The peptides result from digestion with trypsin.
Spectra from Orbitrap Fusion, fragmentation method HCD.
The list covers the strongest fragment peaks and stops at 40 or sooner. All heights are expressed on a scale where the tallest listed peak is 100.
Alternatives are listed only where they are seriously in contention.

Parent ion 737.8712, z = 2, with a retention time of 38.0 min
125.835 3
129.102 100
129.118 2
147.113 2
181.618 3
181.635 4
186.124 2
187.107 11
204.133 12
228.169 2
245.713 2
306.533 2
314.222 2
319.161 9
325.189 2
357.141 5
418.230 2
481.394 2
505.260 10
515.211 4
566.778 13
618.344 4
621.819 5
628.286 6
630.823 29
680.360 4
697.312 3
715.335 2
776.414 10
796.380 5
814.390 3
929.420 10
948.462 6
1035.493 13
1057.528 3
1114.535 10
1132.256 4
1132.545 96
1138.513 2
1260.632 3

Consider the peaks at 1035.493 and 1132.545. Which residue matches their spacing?
Between the peaks lies a gap of 97.052, matching proline (P), for which the residue mass is 97.053.

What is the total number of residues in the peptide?
15 residues.

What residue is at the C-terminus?
Lysine, K.

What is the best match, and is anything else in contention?
* DVKPSGDSALSVDGK [99%]

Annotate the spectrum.
129.102 is y(1)-H2O, 147.113 is y(1), 186.124 is y(2)-H2O, 187.107 is a(2), 204.133 is y(2), 228.169 is int(VK), 319.161 is y(3), 325.189 is b(3)-H2O, 357.141 is int(PSGD), 418.230 is y(4), 505.260 is y(5), 515.211 is int(PSGDSA), 566.778 is y(12) 2+, 618.344 is y(6), 621.819 is y(13)-H2O 2+, 630.823 is y(13) 2+, 680.360 is y(14) 2+, 776.414 is y(8), 948.462 is y(10), 1035.493 is y(11), 1114.535 is y(12)-H2O, 1132.545 is y(12), 1260.632 is y(13)

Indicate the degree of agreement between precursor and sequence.
The calculated m/z comes out at 737.8728, for an error of -2.2 ppm.

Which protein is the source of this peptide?
Glyceraldehyde-3-phosphate dehydrogenase GAPA2, chloroplastic (GAPA2, Q9LPW0), residues 121 to 135; number of other genes with the same peptide: 1.

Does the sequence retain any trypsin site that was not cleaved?
Missed sites: 0.

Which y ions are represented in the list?
y1, y2, y3, y4, y5, y6, y8, y10, y11, y12, y13 and y14.